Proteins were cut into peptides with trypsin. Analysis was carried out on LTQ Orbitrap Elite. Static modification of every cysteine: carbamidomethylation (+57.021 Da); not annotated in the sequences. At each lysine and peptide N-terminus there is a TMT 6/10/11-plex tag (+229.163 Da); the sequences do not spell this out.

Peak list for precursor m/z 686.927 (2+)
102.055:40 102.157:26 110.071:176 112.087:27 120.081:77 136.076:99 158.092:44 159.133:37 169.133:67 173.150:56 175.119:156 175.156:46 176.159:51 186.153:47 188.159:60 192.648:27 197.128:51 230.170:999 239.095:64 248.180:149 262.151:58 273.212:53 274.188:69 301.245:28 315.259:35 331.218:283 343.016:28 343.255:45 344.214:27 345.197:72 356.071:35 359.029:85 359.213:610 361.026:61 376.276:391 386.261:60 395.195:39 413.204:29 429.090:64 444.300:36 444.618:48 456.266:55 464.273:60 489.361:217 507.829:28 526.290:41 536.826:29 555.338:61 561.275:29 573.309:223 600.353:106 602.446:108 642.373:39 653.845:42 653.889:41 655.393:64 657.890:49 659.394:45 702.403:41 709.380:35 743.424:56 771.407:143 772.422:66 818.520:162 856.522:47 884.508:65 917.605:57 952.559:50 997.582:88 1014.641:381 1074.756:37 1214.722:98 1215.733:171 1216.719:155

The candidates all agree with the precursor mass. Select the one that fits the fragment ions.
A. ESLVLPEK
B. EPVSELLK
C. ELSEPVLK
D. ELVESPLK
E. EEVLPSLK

B; EPVSELLK. b and y ions matched in the spectrum: 5 for A, 13 for B, 7 for C, 7 for D and 7 for E.

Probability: 0.99
Assigned peaks:
m/z 376.276: y1
m/z 489.361: y2
m/z 602.446: y3
m/z 818.520: y5
m/z 1014.641: y7
m/z 507.829: y7^2
m/z 359.213: b1
m/z 456.266: b2
m/z 555.338: b3
m/z 642.373: b4
m/z 771.407: b5
m/z 884.508: b6
m/z 997.582: b7
m/z 331.218: a1
m/z 413.204: internal-PVSE
m/z 526.290: internal-PVSEL
m/z 102.055: immonium E
m/z 230.170: tag ion